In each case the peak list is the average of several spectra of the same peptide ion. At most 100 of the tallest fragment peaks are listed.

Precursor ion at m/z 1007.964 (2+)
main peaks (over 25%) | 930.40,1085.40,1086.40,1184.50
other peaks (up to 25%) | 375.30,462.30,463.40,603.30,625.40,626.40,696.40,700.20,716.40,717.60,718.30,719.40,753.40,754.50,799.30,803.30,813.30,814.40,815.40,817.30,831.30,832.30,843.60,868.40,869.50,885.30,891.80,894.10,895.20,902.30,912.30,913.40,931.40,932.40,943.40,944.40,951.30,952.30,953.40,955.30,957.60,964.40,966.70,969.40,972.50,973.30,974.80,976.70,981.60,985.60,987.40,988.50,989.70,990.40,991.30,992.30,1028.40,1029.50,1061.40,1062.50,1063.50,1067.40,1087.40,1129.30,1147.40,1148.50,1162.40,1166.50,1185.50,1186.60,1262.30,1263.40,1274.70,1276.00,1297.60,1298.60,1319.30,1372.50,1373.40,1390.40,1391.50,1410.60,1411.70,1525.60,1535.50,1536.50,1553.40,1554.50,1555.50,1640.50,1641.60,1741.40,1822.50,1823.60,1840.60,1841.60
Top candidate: DITC(cam)DLIVGC(cam)DGAYSTVR
P(correct): 99%
Bonds covered: 12 of 17 | Organism: Rattus norvegicus
Labelled peaks:
y3 375.30
y4 462.30
y5 625.40
y6 696.40
y7 753.40
y8 868.40
y9 1028.40
y10 1085.40
y11 1184.50
y12 1297.60
y13 1410.60
y16^2+ 894.10
b6 718.30
b7 831.30
b8 930.40
b9 987.40
b10 1147.40
b13 1390.40
y10-H2O 1067.40
y11-H2O 1166.50
b6-H2O 700.20
b7-H2O 813.30
b8-H2O 912.30
b9-H2O 969.40
b13-H2O 1372.50
a7 803.30
y4 isotope 463.40
y5 isotope 626.40
b6 isotope 719.40
y7 isotope 754.50
b7-H2O isotope 814.40
b7 isotope 832.30
y8 isotope 869.50
b8 isotope 931.40
b9 isotope 988.50
y9 isotope 1029.50
y10 isotope 1086.40
b10 isotope 1148.50
y11 isotope 1185.50
y12 isotope 1298.60
b13-H2O isotope 1373.40
b13 isotope 1391.50
y13 isotope 1411.70

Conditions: This one is from Rattus norvegicus. Fragmentation = CID. Fragment m/z values are accurate only to about 0.5.